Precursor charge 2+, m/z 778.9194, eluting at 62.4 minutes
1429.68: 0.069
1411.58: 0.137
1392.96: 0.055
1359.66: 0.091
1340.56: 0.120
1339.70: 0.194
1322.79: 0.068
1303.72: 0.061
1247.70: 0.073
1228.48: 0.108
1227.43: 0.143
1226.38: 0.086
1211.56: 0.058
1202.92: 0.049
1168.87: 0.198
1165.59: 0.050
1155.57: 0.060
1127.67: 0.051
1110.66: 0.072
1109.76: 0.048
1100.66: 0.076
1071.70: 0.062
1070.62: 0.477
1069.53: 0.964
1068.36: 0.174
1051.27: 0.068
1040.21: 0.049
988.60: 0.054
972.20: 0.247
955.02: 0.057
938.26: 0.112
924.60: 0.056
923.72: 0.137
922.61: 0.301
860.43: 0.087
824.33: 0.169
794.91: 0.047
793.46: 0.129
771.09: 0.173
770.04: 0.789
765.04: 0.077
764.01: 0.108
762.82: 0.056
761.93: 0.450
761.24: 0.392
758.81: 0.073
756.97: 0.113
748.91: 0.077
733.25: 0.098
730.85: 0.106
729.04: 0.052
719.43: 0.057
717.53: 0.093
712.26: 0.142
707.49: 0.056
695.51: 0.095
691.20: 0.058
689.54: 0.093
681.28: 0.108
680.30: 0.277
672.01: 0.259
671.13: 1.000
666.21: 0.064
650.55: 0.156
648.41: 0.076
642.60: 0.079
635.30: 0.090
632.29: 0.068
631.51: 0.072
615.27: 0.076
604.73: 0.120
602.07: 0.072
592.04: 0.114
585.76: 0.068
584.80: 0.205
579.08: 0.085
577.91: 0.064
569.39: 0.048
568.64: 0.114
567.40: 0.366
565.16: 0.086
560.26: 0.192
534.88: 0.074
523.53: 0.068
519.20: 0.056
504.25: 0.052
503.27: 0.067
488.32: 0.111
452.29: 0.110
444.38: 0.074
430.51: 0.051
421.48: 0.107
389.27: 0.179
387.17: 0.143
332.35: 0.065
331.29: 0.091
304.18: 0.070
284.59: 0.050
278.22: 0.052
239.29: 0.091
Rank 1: TDGDVFELLHVLAK [firm, 99%]
Molecular formula: C71H113N17O22 | Calculated mass: 1555.8246 Da | Mass error: -0.2 ppm | Bond coverage: 11 of 13 | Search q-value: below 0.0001
Assignments: 331.29 y3, 389.27 b4, 430.51 y4, 488.32 b5, 567.40 y5, 584.80 y10++, 635.30 b6, 642.60 y11++, 671.13 y12++, 680.30 y6, 681.28 y6 M+1, 770.04 precursor-H2O++, 793.46 y7, 922.61 y8, 923.72 y8 M+1, 1069.53 y9, 1070.62 y9 M+1, 1127.67 b10, 1168.87 y10, 1322.79 y12-H2O, 1339.70 b12, 1340.56 b12 M+1

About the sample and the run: In terms of species, the sample is from Verticillium longisporum. The study compares the secreted proteins (exoproteome) of the vascular plant pathogen Verticillium longisporum grown in different media, including non-plant media, pectin-rich simulated xylem medium and xylem sap extracted from Brassica napus. Pre-grown mycelium was shifted into each medium for four days, and supernatant proteins were analysed by gel-based label-free LC-MS/MS. Sample details: strain: Vl43; material: culture supernatant (exoproteome); medium: simulated xylem medium; time: 4 days in test medium after 4 days pre-culture. The sample was digested using trypsin. Spectra were acquired by CID fragmentation; the instrument was LTQ Orbitrap Velos. Expect fragment mass errors of up to 0.5 m/z.